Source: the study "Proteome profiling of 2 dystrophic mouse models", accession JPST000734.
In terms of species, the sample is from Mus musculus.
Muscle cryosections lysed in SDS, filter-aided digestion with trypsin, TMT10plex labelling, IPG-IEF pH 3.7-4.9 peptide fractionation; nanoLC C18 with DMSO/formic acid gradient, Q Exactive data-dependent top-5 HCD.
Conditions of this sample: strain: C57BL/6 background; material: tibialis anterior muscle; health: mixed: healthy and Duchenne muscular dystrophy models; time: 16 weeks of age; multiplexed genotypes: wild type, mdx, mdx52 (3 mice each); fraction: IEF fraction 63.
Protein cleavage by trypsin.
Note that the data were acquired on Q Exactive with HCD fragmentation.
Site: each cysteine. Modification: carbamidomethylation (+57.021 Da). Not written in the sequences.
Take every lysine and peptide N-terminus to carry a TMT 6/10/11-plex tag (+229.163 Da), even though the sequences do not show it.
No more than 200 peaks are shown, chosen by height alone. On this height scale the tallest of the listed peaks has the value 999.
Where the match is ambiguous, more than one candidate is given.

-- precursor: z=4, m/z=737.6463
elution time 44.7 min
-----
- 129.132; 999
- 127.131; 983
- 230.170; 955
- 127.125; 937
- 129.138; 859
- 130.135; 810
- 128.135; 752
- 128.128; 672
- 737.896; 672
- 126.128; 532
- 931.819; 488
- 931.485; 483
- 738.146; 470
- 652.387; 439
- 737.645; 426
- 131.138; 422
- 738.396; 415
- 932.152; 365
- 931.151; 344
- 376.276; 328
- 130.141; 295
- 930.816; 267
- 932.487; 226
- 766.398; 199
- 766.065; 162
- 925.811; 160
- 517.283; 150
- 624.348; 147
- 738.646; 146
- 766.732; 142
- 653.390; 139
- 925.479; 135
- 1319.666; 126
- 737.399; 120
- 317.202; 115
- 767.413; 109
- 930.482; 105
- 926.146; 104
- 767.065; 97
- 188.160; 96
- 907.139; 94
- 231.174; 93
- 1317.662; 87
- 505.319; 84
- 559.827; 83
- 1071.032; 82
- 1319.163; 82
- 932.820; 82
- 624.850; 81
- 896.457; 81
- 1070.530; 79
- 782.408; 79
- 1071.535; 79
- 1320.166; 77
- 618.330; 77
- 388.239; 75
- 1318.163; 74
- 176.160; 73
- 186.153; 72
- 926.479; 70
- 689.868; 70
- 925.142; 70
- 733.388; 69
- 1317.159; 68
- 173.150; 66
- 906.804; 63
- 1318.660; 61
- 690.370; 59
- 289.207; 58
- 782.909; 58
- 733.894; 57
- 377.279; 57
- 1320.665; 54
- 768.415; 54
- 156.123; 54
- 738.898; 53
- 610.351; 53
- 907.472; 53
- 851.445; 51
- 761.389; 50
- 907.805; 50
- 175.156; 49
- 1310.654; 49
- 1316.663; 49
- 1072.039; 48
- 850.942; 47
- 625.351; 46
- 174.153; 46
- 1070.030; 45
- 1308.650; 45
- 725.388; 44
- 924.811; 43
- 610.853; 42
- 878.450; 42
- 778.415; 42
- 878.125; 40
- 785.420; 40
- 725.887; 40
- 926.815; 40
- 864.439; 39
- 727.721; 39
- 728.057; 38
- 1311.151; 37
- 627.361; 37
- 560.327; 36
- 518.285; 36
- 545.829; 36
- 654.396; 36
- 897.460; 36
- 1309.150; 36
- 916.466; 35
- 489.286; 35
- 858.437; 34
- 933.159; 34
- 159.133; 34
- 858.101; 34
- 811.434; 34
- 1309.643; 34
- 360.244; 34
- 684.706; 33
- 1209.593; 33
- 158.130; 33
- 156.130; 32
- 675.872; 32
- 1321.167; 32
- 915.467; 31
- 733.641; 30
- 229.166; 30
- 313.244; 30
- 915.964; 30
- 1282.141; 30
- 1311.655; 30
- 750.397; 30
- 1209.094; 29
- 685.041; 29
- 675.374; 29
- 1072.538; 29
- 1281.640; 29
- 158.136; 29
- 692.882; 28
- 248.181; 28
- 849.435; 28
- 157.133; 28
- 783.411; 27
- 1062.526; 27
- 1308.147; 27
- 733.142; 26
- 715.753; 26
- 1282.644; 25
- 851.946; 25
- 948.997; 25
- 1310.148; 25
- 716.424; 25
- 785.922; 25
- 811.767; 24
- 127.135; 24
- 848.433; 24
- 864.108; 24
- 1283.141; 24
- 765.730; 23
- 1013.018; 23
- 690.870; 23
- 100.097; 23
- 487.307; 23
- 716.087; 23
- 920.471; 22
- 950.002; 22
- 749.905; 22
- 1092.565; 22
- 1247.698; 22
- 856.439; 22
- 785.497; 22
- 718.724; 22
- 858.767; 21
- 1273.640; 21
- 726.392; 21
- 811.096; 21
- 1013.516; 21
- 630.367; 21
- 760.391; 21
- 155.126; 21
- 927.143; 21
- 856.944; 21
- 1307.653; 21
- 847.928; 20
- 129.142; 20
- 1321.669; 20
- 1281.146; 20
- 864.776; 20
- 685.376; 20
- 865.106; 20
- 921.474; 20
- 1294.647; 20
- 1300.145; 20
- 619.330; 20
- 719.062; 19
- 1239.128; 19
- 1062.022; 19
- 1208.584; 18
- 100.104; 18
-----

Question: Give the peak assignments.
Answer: reporter = 129.132, reporter = 127.131, tag ion = 230.170, reporter = 127.125, reporter = 129.138, reporter = 130.135, reporter = 128.135, reporter = 128.128, precursor^4+ 13C = 737.896, reporter = 126.128, precursor^4+ 13C2 = 738.146, y3 = 652.387, precursor^4+ = 737.645, reporter = 131.138, precursor^4+ 13C3 = 738.396, y1 = 376.276, reporter = 130.141, b14^3+ 13C = 766.398, b14^3+ = 766.065, b3 = 517.283, b7^2+ = 624.348, b14^3+ 13C2 = 766.732, y3 13C = 653.390, b1 = 317.202, y4 = 767.413, b14^3+ 13C3 = 767.065, tag ion 13C = 231.174, y2 = 505.319, b6^2+ = 559.827, b7^2+ 13C = 624.850, y5 = 896.457, b10^2+ = 782.408, b4 = 618.330, b2 = 388.239, b8^2+ = 689.868, precursor-NH3^4+ = 733.388, b8^2+ 13C = 690.370, a1 = 289.207, b10^2+ 13C = 782.909, precursor-NH3^4+ 13C2 = 733.894, y1 13C = 377.279, y4 13C = 768.415, y10^2+ 13C = 851.445, b5 = 761.389, y10^2+ = 850.942, b7^2+ 13C2 = 625.351, b9^2+ = 725.388, y9^2+ = 785.420, b9^2+ 13C = 725.887, b13^3+ = 727.721, b13^3+ 13C = 728.057, y6^2+ = 627.361, b6^2+ 13C = 560.327, b3 13C = 518.285, y3 13C2 = 654.396, y5 13C = 897.460, y11^2+ 13C2 = 916.466, a3 = 489.286, b16^3+ 13C = 858.437, b16^3+ = 858.101, y14^3+ 13C = 811.434, a2 = 360.244, b12^3+ = 684.706, y11^2+ = 915.467, precursor-NH3^4+ 13C = 733.641, y11^2+ 13C = 915.964, b12^3+ 13C = 685.041, y7^2+ = 692.882, b10^2+ 13C2 = 783.411, precursor-H2O^4+ = 733.142, y10^2+ 13C2 = 851.946, y9^2+ 13C = 785.922, y14^3+ 13C2 = 811.767, reporter = 127.135, b11^2+ 13C = 848.433, b8^2+ 13C2 = 690.870, y2-H2O = 487.307, y8^2+ = 749.905, b7 = 1247.698, b16^3+ 13C2 = 858.767, b9^2+ 13C2 = 726.392, y14^3+ = 811.096, int E[Methyl]KE = 630.367, b11^2+ = 847.928, reporter = 129.142, b12^3+ 13C2 = 685.376, b4 13C = 619.330

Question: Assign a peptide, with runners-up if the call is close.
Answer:
1. SAETE[Methyl]KEMANMKEDFEK [0.90]

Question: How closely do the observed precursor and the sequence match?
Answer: Taking 737.6445 as the calculated m/z, the error equals +2.4 ppm.

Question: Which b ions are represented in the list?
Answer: b1, b2, b3, b4, b5, b6, b7, b8, b9, b10, b11, b12, b13, b14 and b16.

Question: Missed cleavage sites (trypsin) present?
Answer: 2 skipped, after K6 and K12.

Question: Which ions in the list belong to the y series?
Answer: y1, y2, y3, y4, y5, y6, y7, y8, y9, y10, y11 and y14.